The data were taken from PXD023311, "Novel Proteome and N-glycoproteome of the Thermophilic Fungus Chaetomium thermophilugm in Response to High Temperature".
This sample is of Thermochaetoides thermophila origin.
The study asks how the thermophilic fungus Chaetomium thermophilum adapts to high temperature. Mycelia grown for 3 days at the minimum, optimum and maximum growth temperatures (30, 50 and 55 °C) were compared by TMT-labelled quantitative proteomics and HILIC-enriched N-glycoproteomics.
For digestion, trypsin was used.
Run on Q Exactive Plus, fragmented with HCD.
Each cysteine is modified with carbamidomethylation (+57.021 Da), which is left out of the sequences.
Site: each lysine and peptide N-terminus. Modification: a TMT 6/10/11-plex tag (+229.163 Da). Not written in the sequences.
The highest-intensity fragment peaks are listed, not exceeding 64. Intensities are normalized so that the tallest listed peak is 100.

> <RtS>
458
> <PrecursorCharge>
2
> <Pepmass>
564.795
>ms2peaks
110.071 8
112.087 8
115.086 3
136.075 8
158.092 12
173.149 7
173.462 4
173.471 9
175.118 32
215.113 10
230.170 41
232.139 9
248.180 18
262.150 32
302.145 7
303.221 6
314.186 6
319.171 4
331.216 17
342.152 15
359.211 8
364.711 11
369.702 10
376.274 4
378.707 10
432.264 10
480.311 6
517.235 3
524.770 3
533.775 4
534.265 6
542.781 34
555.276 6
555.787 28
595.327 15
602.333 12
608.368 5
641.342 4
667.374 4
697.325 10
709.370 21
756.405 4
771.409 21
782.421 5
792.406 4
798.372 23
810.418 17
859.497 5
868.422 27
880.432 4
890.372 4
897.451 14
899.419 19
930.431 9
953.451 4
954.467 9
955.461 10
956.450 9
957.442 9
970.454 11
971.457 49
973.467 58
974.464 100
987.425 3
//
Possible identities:
1. TTYNTSGR: 0.99
Modified residues: only the fixed ones | Molecular formula: C44[13C]4H78N13[15N]O17 | Theoretical neutral mass: 1127.5774 Da | Cleavages seen: 7 of 7 | Source protein: EXPERA domain-containing protein (CTHT_0039650, G0S4C2) | Organism: Chaetomium thermophilum | Order taken from the database: none
Peak annotations: intact tag at 230.170, y1 at 175.118, prec-H2O^2 at 555.787, y7 at 798.372, b4 at 709.370, b5 at 810.418, b1 at 331.216, b3 at 595.327, b6 at 897.451, y1-NH3 at 158.092, y2-NH3 at 215.113, y6 at 697.325, b2 at 432.264, y2 at 232.139, b7 at 954.467, Y immonium at 136.075, R-NH3 immonium at 112.087, y3-NH3 at 302.145, a1 at 303.221, y5 at 534.265, a5 at 782.421, b5-H2O at 792.406, b6-NH3 at 880.432, y3 at 319.171, y5-NH3 at 517.235